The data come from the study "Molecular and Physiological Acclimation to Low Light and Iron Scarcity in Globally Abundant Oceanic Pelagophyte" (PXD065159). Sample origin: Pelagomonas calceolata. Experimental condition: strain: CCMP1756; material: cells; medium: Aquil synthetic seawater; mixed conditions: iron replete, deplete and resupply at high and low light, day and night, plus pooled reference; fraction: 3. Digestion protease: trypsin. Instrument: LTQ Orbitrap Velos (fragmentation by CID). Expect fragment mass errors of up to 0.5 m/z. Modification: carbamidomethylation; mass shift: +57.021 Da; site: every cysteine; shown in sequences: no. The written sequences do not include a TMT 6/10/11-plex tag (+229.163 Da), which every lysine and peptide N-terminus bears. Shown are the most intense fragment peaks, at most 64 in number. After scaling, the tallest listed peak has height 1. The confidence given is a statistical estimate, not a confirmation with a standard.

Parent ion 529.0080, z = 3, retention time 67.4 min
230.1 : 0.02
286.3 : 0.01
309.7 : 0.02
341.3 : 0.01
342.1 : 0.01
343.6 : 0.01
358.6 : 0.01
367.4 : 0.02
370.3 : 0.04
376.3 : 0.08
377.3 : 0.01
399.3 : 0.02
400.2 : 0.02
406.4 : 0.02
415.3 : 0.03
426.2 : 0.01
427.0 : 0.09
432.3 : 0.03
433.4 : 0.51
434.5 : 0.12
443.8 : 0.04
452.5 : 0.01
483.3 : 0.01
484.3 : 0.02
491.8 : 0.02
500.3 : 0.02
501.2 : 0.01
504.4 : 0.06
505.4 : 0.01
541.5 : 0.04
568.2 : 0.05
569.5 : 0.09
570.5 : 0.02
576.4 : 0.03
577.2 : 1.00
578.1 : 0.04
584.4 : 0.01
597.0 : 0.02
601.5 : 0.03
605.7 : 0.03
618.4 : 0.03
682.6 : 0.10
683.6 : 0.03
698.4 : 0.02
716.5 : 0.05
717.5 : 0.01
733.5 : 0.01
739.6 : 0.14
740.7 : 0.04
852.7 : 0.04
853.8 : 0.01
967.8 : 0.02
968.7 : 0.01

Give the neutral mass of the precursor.
Multiplying (m/z − 1.00728) by 3 gives a neutral mass of 1584.002 Da.

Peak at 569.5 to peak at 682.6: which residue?
Subtraction gives 113.1, which matches the residue mass of leucine or isoleucine (L/I) (113.1).

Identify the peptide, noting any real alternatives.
{"ILILGLDNAGK": "90%", "LLIIGLDNAGK": "5%"}
I/L variants: identical fragment masses.

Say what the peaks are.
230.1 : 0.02 n/a
286.3 : 0.01 n/a
309.7 : 0.02 y4++
341.3 : 0.01 n/a
342.1 : 0.01 n/a
343.6 : 0.01 n/a
358.6 : 0.01 n/a
367.4 : 0.02 n/a
370.3 : 0.04 b5++
376.3 : 0.08 y1
377.3 : 0.01 y1 isotope
399.3 : 0.02 n/a
400.2 : 0.02 n/a
406.4 : 0.02 n/a
415.3 : 0.03 n/a
426.2 : 0.01 n/a
427.0 : 0.09 b6++
432.3 : 0.03 n/a
433.4 : 0.51 y2
434.5 : 0.12 y2 isotope
443.8 : 0.04 n/a
452.5 : 0.01 n/a
483.3 : 0.01 n/a
484.3 : 0.02 n/a
491.8 : 0.02 n/a
500.3 : 0.02 n/a
501.2 : 0.01 n/a
504.4 : 0.06 y3
505.4 : 0.01 y3 isotope
541.5 : 0.04 n/a
568.2 : 0.05 n/a
569.5 : 0.09 b3
570.5 : 0.02 b3 isotope
576.4 : 0.03 n/a
577.2 : 1.00 b9++
578.1 : 0.04 n/a
584.4 : 0.01 n/a
597.0 : 0.02 n/a
601.5 : 0.03 y4-NH3
605.7 : 0.03 n/a
618.4 : 0.03 y4
682.6 : 0.10 b4
683.6 : 0.03 b4 isotope
698.4 : 0.02 n/a
716.5 : 0.05 y5-NH3
717.5 : 0.01 y5-NH3 isotope
733.5 : 0.01 y5
739.6 : 0.14 b5
740.7 : 0.04 b5 isotope
852.7 : 0.04 b6
853.8 : 0.01 b6 isotope
967.8 : 0.02 b7
968.7 : 0.01 b7 isotope

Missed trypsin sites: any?
None were missed.

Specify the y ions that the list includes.
y1, y2, y3, y4 and y5.

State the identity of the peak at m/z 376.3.
The signal at m/z 376.3 is annotated y1: the last residue (K), charge 1+.